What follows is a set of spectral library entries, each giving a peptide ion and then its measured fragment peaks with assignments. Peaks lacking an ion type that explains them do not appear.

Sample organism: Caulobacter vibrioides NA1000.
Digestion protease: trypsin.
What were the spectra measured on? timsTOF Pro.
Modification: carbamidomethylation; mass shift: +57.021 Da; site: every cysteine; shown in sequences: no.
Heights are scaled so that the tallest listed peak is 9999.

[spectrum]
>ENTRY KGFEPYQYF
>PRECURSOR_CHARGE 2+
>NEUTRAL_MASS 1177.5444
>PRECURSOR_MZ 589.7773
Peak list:
  850.407 (9999) [b7]
  722.348 (7304) [b6]
  1013.470 (3881) [b8]
  329.146 (3071) [y2]
  559.281 (2469) [b5]
  457.205 (1925) [y3]
  833.385 (1492) [b7-NH3]
  996.442 (1203) [b8-NH3]
  444.226 (1099) [b4-H2O]
  462.230 (1050) [b4]
  552.239 (521) [internal PYQY]
Conf.: 0.98

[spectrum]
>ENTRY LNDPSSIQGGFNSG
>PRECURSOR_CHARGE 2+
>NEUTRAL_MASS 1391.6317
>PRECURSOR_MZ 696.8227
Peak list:
  727.355 (9999) [b7]
  538.223 (5336) [y6]
  666.287 (4011) [y7]
  596.263 (3935) [b6-H2O]
  1317.599 (3728) [b13]
  521.197 (3423) [y6-NH3]
  343.159 (2903) [b3]
  614.276 (2347) [b6]
  1230.591 (2315) [b12]
  855.420 (2272) [b8]
  649.266 (2098) [y7-NH3]
  1050.490 (2054) [y11]
  951.438 (1326) [b10-H2O]
  838.384 (1315) [b8-NH3]
  1032.466 (1305) [y11-H2O]
  527.246 (1108) [b5]
  464.171 (1011) [y5-NH3]
  969.473 (1011) [b10]
  424.177 (967) [y4]
  315.168 (859) [a3]
  688.312 (837) [p-NH3 2+]
  300.116 (804) [internal DPS]
  414.160 (750) [internal NDPS]
Conf.: 0.99

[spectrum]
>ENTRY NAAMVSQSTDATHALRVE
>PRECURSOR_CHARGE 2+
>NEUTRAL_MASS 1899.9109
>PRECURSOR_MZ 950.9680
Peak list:
  1900.920 (9999) [p]
  516.313 (499) [y4]
  1414.697 (346) [y13]
  388.164 (287) [b4]
  664.322 (261) [y12 2+]
  987.400 (258) [b10-H2O]
  487.235 (232) [b5]
  707.847 (179) [y13 2+]
  1513.751 (173) [y14]
  1199.595 (170) [y11]
  941.941 (166) [p-H2O 2+]
  1011.510 (166) [y9]
  574.263 (157) [b6]
  827.910 (140) [b16 2+]
  896.498 (124) [y8]
  403.230 (114) [y3]
  556.253 (114) [b6-H2O]
  684.318 (114) [b7-H2O]
  789.359 (111) [b8]
  1160.500 (108) [b12-NH3]
Conf.: 0.99